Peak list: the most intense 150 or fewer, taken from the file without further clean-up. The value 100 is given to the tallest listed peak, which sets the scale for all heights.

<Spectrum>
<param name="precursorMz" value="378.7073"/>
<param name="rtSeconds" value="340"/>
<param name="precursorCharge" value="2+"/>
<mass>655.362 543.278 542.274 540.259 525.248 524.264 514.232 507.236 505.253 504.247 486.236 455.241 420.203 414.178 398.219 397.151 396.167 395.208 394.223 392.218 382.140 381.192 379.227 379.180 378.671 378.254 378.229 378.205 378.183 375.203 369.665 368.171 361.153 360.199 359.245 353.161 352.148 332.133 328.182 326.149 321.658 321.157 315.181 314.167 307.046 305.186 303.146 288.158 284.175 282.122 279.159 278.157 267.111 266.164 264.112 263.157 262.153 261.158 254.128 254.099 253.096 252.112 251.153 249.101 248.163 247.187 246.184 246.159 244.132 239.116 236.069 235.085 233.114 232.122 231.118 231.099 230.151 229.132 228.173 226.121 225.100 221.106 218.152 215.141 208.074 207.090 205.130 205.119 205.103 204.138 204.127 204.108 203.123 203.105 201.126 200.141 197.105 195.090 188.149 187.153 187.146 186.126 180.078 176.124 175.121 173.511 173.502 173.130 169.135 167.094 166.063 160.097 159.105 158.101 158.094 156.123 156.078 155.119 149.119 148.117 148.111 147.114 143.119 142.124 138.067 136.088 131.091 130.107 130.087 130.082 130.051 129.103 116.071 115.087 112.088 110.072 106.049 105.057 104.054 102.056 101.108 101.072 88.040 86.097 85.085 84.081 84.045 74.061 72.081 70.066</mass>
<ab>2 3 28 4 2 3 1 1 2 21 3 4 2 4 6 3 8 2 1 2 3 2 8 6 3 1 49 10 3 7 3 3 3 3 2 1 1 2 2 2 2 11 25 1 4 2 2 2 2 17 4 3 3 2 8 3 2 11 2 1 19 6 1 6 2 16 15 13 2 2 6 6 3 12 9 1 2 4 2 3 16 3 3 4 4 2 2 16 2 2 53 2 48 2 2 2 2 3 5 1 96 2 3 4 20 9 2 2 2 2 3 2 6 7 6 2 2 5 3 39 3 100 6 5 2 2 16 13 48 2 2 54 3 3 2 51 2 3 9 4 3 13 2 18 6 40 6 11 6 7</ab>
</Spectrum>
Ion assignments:
147.11	y1 +K
261.16	y2 +N
398.22	y3 +H
455.24	y4 +G
542.27	y5 +S
655.36	y6 +I
328.18	y6^2
215.14	b2 +TI
129.10	y1-18
130.09	y1-17
244.13	y2-17
381.19	y3-17
524.26	y5-18
525.25	y5-17
74.06	a1
187.15	a2
264.11	int(SGH-18)
282.12	int(SGH)
395.21	int(ISGH)
396.17	int(SGHN)
84.08	immonium K-17
86.10	immonium L/I
101.11	immonium K
110.07	immonium H
85.09	immonium K-17 iso1
188.15	a2 iso1
543.28	y5 iso1
Possible identities:
  TISGHNK (0.99)
Mods: none
Molecular formula: C31H53N11O11
Precursor error: +9.8 ppm
Explained intensity: 42%
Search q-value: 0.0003
Order taken from the database: none

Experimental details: Taxon: Saccharomyces cerevisiae. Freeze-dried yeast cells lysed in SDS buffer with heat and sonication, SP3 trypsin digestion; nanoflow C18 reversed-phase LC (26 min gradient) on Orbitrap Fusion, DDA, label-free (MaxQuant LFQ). The sample: method: nano C18 LC, Orbitrap Fusion DDA, label-free. Enzyme used for proteolysis: trypsin. The spectra were recorded with HCD fragmentation.